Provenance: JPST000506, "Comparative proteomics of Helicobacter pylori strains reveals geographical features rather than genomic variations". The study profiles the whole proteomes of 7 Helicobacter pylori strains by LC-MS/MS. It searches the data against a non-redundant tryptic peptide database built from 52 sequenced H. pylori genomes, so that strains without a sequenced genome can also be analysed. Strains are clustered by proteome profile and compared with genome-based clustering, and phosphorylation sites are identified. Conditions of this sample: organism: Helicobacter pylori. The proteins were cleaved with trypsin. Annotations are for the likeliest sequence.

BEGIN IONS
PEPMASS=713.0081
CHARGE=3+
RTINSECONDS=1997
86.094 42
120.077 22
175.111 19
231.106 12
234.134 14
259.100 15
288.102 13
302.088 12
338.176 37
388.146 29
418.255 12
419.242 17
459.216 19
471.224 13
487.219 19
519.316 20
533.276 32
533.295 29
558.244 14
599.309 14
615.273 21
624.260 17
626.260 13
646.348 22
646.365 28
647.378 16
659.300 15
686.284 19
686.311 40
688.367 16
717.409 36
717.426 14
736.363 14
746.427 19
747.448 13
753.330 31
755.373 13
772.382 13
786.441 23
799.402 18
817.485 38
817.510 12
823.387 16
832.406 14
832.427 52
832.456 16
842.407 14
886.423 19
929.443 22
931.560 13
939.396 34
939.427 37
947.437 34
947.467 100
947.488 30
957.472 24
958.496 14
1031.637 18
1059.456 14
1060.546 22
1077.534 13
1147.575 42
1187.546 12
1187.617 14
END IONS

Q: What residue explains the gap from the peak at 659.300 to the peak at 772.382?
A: For a gap of 113.082, the match is leucine or isoleucine (L/I), with residue mass 113.084.

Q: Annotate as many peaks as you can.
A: {"86.09": "immonium L/I", "419.24": "y(3)", "471.22": "b(4)", "533.30": "y(4)", "558.24": "b(5)", "646.37": "y(5)", "659.30": "b(6)", "717.41": "y(6)", "772.38": "b(7)", "832.43": "y(7)", "929.44": "y(8)-H2O", "947.47": "y(8)", "1060.55": "y(9)", "1147.58": "y(10)"}

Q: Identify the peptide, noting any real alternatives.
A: INNESTLSMSIDDAINLMR
Chance of being right: 99%
Likely also present: REAEEAISAFTLAVQTALSK (3+, m/z 712.38): y(5) 519.32, b(5) 615.27, b(6) 686.31, b(8) 886.42